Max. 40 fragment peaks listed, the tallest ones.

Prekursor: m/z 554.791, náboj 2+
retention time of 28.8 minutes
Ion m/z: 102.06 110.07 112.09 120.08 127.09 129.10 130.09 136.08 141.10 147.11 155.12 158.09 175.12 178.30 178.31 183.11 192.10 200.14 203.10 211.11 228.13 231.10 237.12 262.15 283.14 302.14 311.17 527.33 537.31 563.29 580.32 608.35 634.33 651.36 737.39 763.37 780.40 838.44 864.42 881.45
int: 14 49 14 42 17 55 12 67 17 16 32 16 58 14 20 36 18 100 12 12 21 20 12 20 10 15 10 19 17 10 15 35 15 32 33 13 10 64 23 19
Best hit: NLTEAFK[+43.0058]SR - 85%
Mods: carbamylation on K7 | Molecular formula: C47H77N15O16 | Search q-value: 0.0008 | Source protein: EF-hand domain-containing protein (O3P69_013043, A0AAW0TUB6) | Organism: Scylla paramamosain | Order not shown by the fragments: N1-L2, F6-K7
Identified fragments: {"200.14": "a2", "175.12": "y1", "120.08": "immonium F", "651.36": "y5", "864.42": "y7-NH3", "228.13": "b2", "231.10": "int(TE)", "262.15": "y2", "881.45": "y7", "158.09": "y1-NH3", "634.33": "y5-NH3", "580.32": "y4", "302.14": "int(TEA)", "102.06": "immonium E", "112.09": "immonium R-NH3", "763.37": "y6-NH3", "211.11": "b2-NH3", "203.10": "int(TE-CO)", "563.29": "y4-NH3", "311.17": "b3-H2O", "780.40": "y6"}

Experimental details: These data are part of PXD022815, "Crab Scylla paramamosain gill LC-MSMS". The material is from Scylla paramamosain. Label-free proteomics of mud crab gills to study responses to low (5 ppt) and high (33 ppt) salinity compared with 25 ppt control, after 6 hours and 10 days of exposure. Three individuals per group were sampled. Proteolysis: trypsin. Instrument = Orbitrap Fusion Lumos; fragmentation = HCD.